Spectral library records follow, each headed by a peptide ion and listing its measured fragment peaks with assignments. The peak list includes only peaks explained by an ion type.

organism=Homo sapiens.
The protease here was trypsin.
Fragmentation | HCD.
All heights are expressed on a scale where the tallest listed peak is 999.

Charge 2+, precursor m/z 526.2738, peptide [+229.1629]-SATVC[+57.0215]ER
-----
112.087; 81 imm R-NH3
133.043; 129 imm C(cam)
158.093; 112 y1-NH3
175.119; 478 y1
230.170; 999 intact tag
317.202; 93 b1
388.240; 78 b2
447.165; 149 y3-NH3
489.287; 317 b3
560.362; 51 a4
588.356; 221 b4
735.350; 74 y6
748.383; 104 b5
877.422; 92 b6
-----
Certainty: 0.99

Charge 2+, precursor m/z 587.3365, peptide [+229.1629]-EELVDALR
-----
158.092; 312 y1-NH3
175.119; 999 y1
215.103; 121 VD internal
230.170; 522 intact tag
243.134; 85 EL internal
271.176; 149 y2-NH3
331.219; 141 a1
359.214; 160 b1
359.240; 600 y3
460.261; 128 a2
488.256; 371 b2
601.339; 323 b3
672.411; 88 a4
700.410; 129 b4
815.433; 370 b5
-----
Certainty: 0.98

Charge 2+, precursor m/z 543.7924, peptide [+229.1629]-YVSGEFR
-----
112.088; 101 imm R-NH3
120.081; 588 imm F
136.076; 360 imm Y
145.061; 88 SG internal
158.092; 358 y1-NH3
175.119; 850 y1
230.170; 999 intact tag
274.103; 223 SGE internal
305.160; 199 y2-NH3
322.187; 367 y2
393.233; 239 b1
492.301; 135 b2
579.333; 127 b3
636.359; 197 b4
737.404; 158 a5
765.399; 159 b5
-----
Certainty: 0.99

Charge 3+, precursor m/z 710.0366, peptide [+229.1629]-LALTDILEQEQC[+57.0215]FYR
-----
120.081; 177 imm F
133.043; 71 imm C(cam)
136.076; 213 imm Y
158.092; 79 y1-NH3
175.119; 416 y1
215.140; 73 LT internal
230.170; 305 intact tag
240.098; 133 EQ-H2O internal
243.135; 83 LE internal
258.109; 76 EQ internal
315.260; 104 a1
338.182; 122 y2
343.255; 195 b1
414.292; 247 b2
485.251; 84 y3
527.376; 186 b3
628.423; 89 b4
645.284; 78 y4
743.450; 999 b5
773.342; 75 y5
856.535; 251 b6
857.537; 265 b6 13C
-----
Certainty: 0.99

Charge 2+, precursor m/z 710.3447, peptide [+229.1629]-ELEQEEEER
-----
112.087; 119 imm R-NH3
158.092; 196 y1-NH3
175.119; 999 y1
230.170; 605 intact tag
241.082; 165 EE-H2O internal
259.092; 143 EE internal
287.135; 127 y2-NH3
304.161; 661 y2
331.218; 273 a1
359.213; 550 b1
433.204; 226 y3
472.297; 273 b2
562.247; 267 y4
573.345; 141 a3
601.340; 548 b3
729.398; 433 b4
819.347; 239 y6
830.444; 177 a5
858.440; 490 b5
948.388; 202 y7
959.490; 124 a6
987.483; 415 b6
1061.474; 494 y8
1116.525; 295 b7
-----
Certainty: 0.99